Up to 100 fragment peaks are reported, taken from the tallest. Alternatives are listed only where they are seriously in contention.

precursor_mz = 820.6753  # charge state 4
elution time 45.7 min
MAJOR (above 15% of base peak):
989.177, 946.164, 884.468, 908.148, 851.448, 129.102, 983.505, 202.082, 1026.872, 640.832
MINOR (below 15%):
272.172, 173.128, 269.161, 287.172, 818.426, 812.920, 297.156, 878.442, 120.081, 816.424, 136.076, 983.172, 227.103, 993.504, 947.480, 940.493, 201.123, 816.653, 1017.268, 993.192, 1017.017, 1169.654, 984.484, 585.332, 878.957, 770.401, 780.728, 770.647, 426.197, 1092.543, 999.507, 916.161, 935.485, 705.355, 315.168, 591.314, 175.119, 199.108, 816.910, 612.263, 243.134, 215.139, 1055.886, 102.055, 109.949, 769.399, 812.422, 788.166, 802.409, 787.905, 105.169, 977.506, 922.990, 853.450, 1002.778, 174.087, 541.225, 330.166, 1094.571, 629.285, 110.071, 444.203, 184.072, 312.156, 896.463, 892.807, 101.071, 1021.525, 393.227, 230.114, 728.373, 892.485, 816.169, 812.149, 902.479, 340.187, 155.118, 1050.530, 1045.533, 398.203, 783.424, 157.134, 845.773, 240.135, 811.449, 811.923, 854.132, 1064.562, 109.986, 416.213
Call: GGSLENAVVIRGEELMSKEPMRFINEFAR (confident, 99%)
Mods: none
Formula: C142H231N41O44S2
Calculated mass: 3278.6540 Da
Mass error: +5.5 ppm
Bonds covered: 19 of 28
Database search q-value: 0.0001
Protein: Multifunctional fusion protein (lpxC, B2UNL5)
Observed mass: 3278.672 Da
Order not shown by the fragments: G12-E13, E14-L15, P20-R22, F23-E26, F27-A28
Peak labels: 175.119 -> y1, 393.227 -> y3, 896.463 -> y7, 640.832 -> y10++, 705.355 -> y11++, 769.399 -> y12++, 812.920 -> y13++, 878.442 -> y14++, 999.507 -> y16++, 1092.543 -> y18++, 780.728 -> y19+++, 818.426 -> y20+++, 851.448 -> y21+++, 884.468 -> y22+++, 908.148 -> y23+++, 946.164 -> y24+++, 989.177 -> y25+++, 1026.872 -> y26+++, 770.401 -> y26++++, 1055.886 -> y27+++, 202.082 -> b3, 315.168 -> b4, 444.203 -> b5, 629.285 -> b7, 184.072 -> b3-H2O, 297.156 -> b4-H2O, 426.197 -> b5-H2O, 541.225 -> b6-NH3, 612.263 -> b7-NH3, 174.087 -> a3, 287.172 -> a4, 416.213 -> a5, 816.169 -> p-H2O++++, 816.424 -> p-NH3++++, 173.128 -> int(SL-CO), 199.108 -> int(EP-CO), 201.123 -> int(SL), 215.139 -> int(LE-CO), 227.103 -> int(EP), 243.134 -> int(LE), 312.156 -> int(SLE-H2O), 330.166 -> int(SLE), 102.055 -> immonium E, 120.081 -> immonium F, 770.647 -> y26++++ 13C

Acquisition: In terms of species, the sample is from Akkermansia muciniphila ATCC BAA-835. The sample: strain: MucT (ATCC BAA-835); material: cells; medium: basal medium; treatment: vehicle control; time: 12 h. Proteins were digested with trypsin. The spectra come from Orbitrap Exploris 480, and fragmentation was by HCD.